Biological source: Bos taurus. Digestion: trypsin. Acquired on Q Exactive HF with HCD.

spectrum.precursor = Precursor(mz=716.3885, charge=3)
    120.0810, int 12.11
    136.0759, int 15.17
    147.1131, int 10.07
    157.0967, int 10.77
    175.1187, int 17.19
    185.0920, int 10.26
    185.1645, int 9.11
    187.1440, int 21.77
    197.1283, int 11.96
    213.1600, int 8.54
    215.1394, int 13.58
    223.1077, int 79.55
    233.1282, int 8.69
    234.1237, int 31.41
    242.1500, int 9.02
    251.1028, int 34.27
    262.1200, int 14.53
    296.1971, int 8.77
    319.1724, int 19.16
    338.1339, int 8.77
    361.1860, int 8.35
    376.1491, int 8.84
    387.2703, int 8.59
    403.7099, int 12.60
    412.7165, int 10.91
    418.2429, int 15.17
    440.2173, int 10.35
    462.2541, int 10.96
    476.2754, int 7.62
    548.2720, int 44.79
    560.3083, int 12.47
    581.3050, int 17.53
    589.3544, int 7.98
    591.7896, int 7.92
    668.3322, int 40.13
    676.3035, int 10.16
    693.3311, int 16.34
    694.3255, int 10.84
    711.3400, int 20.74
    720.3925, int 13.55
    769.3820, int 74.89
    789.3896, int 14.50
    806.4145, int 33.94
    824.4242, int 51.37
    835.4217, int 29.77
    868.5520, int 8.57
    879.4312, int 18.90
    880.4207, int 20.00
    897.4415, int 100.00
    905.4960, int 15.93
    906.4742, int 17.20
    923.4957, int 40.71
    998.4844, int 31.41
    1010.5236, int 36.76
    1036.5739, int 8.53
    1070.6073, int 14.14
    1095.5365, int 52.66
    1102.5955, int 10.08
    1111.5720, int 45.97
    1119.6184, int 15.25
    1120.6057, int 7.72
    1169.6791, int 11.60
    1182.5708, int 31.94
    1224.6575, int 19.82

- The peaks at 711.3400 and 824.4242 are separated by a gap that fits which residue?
  Delta = 113.0842; match: leucine or isoleucine (L/I) (residue mass 113.0841).

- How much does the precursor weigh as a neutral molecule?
  The expression (m/z − 1.00728) × 3 evaluates to 2146.144 Da.

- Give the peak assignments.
  136.0759 (Imm-Y); 157.0967 (int. VG); 175.1187 (y1); 185.1645 (int. LV-CO); 187.1440 (int. LT-CO); 197.1283 (int. LT-H2O); 213.1600 (int. LV); 215.1394 (int. LT); 242.1500 (int. IQ); 319.1724 (y3); 403.7099 (b8-H2O²⁺); 412.7165 (b8²⁺); 418.2429 (y4); 440.2173 (y8-H2O²⁺); 462.2541 (b9²⁺); 560.3083 (b11-H2O²⁺); 581.3050 (y5); 668.3322 (y6); 693.3311 (b7-H2O); 711.3400 (b7); 769.3820 (y7); 806.4145 (b8-H2O); 824.4242 (b8); 879.4312 (y8-H2O); 880.4207 (y8-NH3); 897.4415 (y8); 906.4742 (b9-NH3); 923.4957 (b9); 1010.5236 (y9); 1036.5739 (b10); 1111.5720 (y10); 1119.6184 (b11-H2O); 1120.6057 (b11-NH3); 1224.6575 (y11)

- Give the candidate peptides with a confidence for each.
    QHTSLGSLVLTIQTSYVGSR, very high, 99%
Likely interfering peptide: SYSPYDMLESIK/2 at m/z 716.84, with 147.1131 (y1); 251.1028 (b2); 338.1339 (b3); 589.3544 (y5); 720.3925 (y6); 835.4217 (y7); 998.4844 (y8); 1095.5365 (y9); 1182.5708 (y10)